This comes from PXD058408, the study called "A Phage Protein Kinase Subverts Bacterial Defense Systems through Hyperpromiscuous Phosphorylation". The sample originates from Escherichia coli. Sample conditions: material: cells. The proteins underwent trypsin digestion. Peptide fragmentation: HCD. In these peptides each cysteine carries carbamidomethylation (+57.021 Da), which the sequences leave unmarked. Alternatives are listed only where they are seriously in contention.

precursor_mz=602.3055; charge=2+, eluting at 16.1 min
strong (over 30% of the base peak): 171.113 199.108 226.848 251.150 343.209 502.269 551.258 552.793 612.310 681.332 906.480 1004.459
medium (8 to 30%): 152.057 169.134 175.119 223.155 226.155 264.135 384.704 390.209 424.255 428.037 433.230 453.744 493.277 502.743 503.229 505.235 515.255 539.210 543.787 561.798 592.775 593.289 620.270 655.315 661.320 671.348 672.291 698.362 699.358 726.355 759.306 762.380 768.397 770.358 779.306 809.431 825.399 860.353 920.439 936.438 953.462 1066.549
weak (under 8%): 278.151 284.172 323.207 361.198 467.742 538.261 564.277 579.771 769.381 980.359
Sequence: HLQGHFAEHK, low
Measured neutral mass: 1202.596 Da
Ions assigned: 223.155 is a_2 | 251.150 is b_2 | 284.172 is y_2 | 361.198 is b_3-H2O | 825.399 is y_7 | 920.439 is b_8 | 936.438 is y_8-NH3 | 953.462 is y_8 | 1066.549 is y_9